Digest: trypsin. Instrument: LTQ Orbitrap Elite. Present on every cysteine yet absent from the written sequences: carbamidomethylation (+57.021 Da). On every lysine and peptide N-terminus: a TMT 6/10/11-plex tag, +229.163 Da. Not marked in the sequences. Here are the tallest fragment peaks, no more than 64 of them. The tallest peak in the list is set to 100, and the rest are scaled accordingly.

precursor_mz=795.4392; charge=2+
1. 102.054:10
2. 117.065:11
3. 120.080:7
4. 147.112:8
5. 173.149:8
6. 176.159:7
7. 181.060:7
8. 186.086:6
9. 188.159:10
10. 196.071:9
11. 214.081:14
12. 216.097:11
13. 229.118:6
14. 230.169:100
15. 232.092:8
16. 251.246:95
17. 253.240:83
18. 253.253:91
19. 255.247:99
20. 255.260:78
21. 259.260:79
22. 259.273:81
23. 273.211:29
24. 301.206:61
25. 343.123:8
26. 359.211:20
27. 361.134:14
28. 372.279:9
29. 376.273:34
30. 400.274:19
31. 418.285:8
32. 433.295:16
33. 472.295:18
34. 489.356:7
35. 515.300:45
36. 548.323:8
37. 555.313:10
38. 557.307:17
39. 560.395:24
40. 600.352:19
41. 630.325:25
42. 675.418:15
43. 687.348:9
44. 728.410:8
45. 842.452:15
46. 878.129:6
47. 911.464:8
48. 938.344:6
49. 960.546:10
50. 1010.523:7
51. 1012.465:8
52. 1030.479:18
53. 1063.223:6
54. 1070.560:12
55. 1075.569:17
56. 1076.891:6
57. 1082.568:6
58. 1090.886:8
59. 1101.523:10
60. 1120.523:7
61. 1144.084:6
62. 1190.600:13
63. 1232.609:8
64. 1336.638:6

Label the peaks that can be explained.
376.273,y1 +K
489.356,y2 +L
560.395,y3 +A
675.418,y4 +D
960.546,y7 +GLD
1075.569,y8 +D
1190.600,y9 +N[Deamidated]
301.206,b1 +A
400.274,b2 +V
515.300,b3 +N[Deamidated]
630.325,b4 +D
687.348,b5 +G
1030.479,b8 +LDD
1101.523,b9 +A
1012.465,b8-18
273.211,a1
372.279,a2
230.169,tag ion

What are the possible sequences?
AVN[Deamidated]DGLDDALK
ID confidence: 0.99

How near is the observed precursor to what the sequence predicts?
Computed m/z 795.4430, giving -4.7 ppm error.